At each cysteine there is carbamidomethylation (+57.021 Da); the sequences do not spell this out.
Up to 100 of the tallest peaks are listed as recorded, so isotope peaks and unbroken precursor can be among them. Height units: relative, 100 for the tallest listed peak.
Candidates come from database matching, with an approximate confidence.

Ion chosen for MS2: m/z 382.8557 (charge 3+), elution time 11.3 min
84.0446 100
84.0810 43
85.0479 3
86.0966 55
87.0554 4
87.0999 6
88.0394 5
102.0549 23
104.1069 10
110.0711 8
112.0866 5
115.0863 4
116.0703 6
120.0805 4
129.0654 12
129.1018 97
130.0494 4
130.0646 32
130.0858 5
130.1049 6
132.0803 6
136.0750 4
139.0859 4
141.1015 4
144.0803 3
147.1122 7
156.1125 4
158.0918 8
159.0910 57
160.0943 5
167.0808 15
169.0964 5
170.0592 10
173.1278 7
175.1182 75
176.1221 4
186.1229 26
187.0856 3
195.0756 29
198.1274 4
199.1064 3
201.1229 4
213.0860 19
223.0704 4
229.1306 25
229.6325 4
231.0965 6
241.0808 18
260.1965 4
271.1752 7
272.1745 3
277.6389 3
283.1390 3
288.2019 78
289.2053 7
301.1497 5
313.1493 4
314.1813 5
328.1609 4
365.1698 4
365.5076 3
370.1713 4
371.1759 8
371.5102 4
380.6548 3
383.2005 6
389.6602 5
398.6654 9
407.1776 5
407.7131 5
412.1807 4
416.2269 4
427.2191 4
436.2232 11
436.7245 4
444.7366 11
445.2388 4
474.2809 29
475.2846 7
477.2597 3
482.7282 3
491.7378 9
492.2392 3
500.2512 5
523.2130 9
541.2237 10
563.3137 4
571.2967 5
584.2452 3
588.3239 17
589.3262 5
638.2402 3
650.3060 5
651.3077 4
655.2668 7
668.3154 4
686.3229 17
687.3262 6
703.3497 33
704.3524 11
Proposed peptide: EEGKDNWIR
Estimated confidence: 99%
Elemental formula: C49H75N15O17 | Monoisotopic mass: 1145.5465 Da | Error: -1.1 ppm | Explained intensity: 62% | Bonds covered: 7 of 8 | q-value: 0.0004 | From protein: Titin (Ttn, A2ASS6) | Location: 15121-15129 | Species: Mus musculus | Measured neutral mass: 1145.545 Da | Residues whose order the peaks leave open: none
Fragment assignments:
84.0446  immonium E-18
288.2019  y2
175.1182  y1
159.0910  immonium W
86.0966  immonium L/I
84.0810  immonium K-17
703.3497  y5
474.2809  y3
186.1229  int(GK)
229.1306  y3-17^2+
102.0549  a1
241.0808  b2-18
686.3229  y5-17
588.3239  y4
704.3524  y5 M+1
444.7366  y7^2+
436.2232  y7-17^2+
541.2237  b5-18
158.0918  y1-17
271.1752  y2-17
289.2053  y2 M+1
655.2668  b6-18
475.2846  y3 M+1
87.0999  immonium L/I M+1
231.0965  a2
687.3262  y5-17 M+1
112.0866  immonium R-17
500.2512  y8-18^2+
571.2967  y4-17
407.7131  y6-17^2+
88.0394  immonium D
301.1497  int(GKD)
160.0943  immonium W M+1
589.3262  y4 M+1
229.6325  y3-17^2+ M+1
436.7245  y7-17^2+ M+1
176.1221  y1 M+1
445.2388  y7^2+ M+1
416.2269  y6^2+
87.0554  immonium N
85.0479  immonium E-18 M+1

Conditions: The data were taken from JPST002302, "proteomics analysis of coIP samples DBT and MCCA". Sample from Mus musculus. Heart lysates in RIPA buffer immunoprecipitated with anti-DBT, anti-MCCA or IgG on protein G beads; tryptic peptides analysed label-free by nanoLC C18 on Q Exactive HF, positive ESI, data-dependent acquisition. Recorded for this sample: genotype: wild type; treatment: anti-MCCA antibody pull-down. The proteins were cleaved with trypsin. Fragment ions were generated by HCD.